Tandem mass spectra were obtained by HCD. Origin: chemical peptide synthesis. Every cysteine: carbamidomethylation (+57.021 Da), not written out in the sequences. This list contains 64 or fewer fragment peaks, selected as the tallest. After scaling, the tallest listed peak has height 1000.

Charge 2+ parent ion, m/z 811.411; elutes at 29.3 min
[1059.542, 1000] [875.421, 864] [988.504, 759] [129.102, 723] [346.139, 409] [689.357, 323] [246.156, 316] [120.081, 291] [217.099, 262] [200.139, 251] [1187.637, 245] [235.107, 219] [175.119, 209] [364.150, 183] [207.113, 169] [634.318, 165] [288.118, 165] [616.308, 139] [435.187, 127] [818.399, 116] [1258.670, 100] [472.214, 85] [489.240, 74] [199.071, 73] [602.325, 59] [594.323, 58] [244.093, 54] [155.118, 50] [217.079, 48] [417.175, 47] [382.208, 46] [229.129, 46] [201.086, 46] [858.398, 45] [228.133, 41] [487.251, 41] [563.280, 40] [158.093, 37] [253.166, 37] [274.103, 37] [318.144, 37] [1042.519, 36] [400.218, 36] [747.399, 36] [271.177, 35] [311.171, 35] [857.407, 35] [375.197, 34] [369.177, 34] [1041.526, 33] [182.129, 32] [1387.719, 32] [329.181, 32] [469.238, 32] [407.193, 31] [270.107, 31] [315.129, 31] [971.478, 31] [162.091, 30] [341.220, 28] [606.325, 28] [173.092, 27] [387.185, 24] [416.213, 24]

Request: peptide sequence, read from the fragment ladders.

A neutral mass of 1620.807 Da follows from the precursor at m/z 811.411 with charge 2+.

From a start of water plus a proton (19.018), the y ions read from the C-terminal end:
y1 175.119: +156.101 = R
y2 246.156: +71.037 = A
y3 375.197: +129.041 = E
y4 489.240: +114.043 = N
y5 602.325: +113.085 = L/I
y6 689.357: +87.032 = S
y7 818.399: +129.042 = E
y8 875.421: +57.022 = G
y9 988.504: +113.083 = L/I
y10 1059.542: +71.038 = A
y11 1187.637: +128.095 = K
y12 1258.670: +71.033 = A
y13 1387.719: +129.049 = E
What is left from the last y ion to MH+: 234.10 = a gap that could be A + Y, or F + S, or H + P

b ladder (N-terminus first), start = proton (1.007):
b2 235.107: +234.100 = a gap that could be A + Y, or F + S, or H + P
b3 364.150: +129.043 = E
b4 435.187: +71.037 = A
b5 563.280: +128.093 = K
b6 634.318: +71.038 = A
b7 747.399: +113.081 = L/I

The steps fix [234.100 Da]EAKALGESLNEAR, where a mass stands for residues that they leave open. Read L as L or I.

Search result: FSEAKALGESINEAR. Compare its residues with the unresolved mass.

234.100: FS, 234.100 by calculation
Whole peptide: calculated 1620.811 Da, measured 1620.807.

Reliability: 0.99
Peak identities: imm F 120.081 | y1-NH3 158.093 | int(EA-CO) 173.092 | y1 175.119 | int(AK) 200.139 | int(EA) 201.086 | a2 207.113 | b2-H2O 217.099 | int(IN) 228.133 | y2-NH3 229.129 | b2 235.107 | int(NE) 244.093 | y2 246.156 | int(SEA-H2O) 270.107 | int(AKA) 271.177 | int(GES) 274.103 | int(SEA) 288.118 | int(EAK-H2O) 311.171 | int(NEA) 315.129 | int(EAK) 329.181 | b3-H2O 346.139 | b3 364.150 | y3 375.197 | int(LGES) 387.185 | int(EAKA) 400.218 | a4 407.193 | int(SEAK) 416.213 | b4-H2O 417.175 | b4 435.187 | y4-NH3 472.214 | y4 489.240 | b5 563.280 | y11²⁺ 594.323 | y5 602.325 | a6 606.325 | b6-H2O 616.308 | b6 634.318 | y6 689.357 | b7 747.399 | y7 818.399 | y8-H2O 857.407 | y8-NH3 858.398 | y8 875.421 | y9-NH3 971.478 | y9 988.504 | y10-H2O 1041.526 | y10-NH3 1042.519 | y10 1059.542 | y11 1187.637 | y12 1258.670 | y13 1387.719